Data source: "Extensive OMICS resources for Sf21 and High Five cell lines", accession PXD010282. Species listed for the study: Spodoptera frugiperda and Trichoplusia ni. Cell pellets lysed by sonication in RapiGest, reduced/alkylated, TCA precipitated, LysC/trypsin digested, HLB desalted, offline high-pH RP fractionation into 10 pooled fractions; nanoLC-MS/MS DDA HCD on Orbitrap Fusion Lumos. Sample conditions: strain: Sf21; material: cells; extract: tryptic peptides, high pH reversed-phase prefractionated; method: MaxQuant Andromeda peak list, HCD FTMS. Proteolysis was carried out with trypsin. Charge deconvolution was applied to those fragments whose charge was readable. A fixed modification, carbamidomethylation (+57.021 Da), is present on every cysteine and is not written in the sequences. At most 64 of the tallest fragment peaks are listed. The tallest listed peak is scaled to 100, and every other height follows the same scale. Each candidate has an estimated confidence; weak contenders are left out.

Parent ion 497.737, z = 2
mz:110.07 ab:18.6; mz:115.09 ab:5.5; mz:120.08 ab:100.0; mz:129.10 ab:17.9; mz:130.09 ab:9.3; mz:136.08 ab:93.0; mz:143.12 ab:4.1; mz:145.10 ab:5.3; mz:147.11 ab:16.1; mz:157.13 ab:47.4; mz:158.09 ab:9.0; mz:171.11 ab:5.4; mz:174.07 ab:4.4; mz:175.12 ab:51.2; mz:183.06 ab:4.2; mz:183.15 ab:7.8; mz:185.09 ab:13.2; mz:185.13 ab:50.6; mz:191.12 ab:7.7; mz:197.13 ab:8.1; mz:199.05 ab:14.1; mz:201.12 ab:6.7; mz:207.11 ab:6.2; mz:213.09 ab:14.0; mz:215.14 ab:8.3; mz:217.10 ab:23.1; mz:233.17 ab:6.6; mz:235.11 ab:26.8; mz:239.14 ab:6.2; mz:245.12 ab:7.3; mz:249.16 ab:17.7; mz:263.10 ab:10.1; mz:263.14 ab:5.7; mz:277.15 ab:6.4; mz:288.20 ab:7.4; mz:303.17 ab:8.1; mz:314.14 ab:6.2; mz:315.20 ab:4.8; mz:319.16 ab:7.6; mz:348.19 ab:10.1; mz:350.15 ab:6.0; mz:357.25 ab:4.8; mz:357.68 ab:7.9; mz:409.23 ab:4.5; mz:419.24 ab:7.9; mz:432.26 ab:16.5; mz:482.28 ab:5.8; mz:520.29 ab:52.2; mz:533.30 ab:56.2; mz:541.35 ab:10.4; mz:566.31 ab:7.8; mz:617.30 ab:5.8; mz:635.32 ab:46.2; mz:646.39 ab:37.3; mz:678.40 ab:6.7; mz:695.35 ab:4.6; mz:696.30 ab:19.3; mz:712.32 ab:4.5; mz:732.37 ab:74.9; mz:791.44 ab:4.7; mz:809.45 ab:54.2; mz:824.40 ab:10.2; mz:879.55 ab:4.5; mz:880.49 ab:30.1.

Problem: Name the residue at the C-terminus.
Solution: R = arginine.

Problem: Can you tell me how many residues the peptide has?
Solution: 8 residues in total.

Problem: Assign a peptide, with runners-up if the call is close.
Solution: {"FDPDTMIR": 0.99}

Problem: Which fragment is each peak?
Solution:
175.12	y1
288.20	y2
419.24	y3
520.29	y4
635.32	y5
732.37	y6
263.10	b2
158.09	y1-NH3
617.30	y5-H2O
357.68	y6-H2O^2
235.11	a2
314.14	internal-PDT
120.08	imm. F

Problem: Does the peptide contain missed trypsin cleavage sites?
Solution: Count: 0.